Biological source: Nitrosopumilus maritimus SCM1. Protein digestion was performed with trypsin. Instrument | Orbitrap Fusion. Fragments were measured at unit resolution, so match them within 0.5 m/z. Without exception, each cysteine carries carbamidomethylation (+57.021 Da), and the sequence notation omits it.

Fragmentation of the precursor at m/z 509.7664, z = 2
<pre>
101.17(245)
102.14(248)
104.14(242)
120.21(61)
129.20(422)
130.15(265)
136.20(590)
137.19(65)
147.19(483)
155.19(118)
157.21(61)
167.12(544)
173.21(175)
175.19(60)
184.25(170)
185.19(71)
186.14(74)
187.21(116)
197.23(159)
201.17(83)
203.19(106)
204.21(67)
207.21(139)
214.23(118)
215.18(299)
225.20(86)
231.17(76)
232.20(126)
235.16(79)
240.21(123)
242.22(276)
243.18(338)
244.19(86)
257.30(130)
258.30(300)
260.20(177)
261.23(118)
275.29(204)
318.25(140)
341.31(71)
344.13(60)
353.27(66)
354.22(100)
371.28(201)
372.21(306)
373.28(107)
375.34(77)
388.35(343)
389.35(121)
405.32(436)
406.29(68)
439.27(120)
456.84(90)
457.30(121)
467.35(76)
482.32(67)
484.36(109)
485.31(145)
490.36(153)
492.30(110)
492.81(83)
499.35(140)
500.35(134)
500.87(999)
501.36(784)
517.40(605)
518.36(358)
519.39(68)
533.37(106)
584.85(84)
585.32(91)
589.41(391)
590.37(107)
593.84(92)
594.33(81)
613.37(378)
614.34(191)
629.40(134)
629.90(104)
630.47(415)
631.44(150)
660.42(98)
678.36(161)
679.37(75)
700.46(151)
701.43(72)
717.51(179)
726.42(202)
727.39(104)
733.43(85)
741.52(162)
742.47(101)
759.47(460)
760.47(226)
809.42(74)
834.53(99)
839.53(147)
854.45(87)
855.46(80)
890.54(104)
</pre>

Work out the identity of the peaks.
147.19 -> y1 +K; 275.29 -> y2 +Q; 388.35 -> y3 +L; 517.40 -> y4 +E; 630.47 -> y5 +I; 759.47 -> y6 +E; 890.54 -> y7 +M; 260.20 -> b2 +QM; 129.20 -> y1-H2O; 499.35 -> y4-H2O; 741.52 -> y6-H2O; 242.22 -> b2-H2O; 243.18 -> b2-NH3; 372.21 -> b3-NH3; 485.31 -> b4-NH3; 613.37 -> b5-H2O; 726.42 -> b6-H2O; 854.45 -> b7-H2O; 101.17 -> a1; 232.20 -> a2; 500.87 -> precursor-H2O 2+; 104.14 -> immonium M; 373.28 -> b3-NH3 M+1; 760.47 -> y6 M+1

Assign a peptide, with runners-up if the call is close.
{"QMEIELQK": "high, 99%"}